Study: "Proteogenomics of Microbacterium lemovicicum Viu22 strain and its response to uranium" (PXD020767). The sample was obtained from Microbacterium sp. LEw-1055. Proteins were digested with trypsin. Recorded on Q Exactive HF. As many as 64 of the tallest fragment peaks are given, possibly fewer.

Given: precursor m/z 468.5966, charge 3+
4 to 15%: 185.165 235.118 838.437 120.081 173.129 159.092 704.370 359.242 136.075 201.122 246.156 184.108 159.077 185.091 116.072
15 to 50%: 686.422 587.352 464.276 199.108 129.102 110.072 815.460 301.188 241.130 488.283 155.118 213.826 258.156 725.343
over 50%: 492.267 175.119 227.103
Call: TRPHPEVVELAR, near certain
Theoretical neutral mass: 1402.7681 Da | Precursor error: -0.1 ppm | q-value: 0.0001
What each peak is:
110.072,immonium H
175.119,y1
199.108,PE-CO internal
227.103,PE internal
235.118,PH internal
241.130,b2-NH3
246.156,y2
258.156,b2
359.242,y3
464.276,a4
488.283,y4
492.267,b4
587.352,y5
686.422,y6
815.460,y7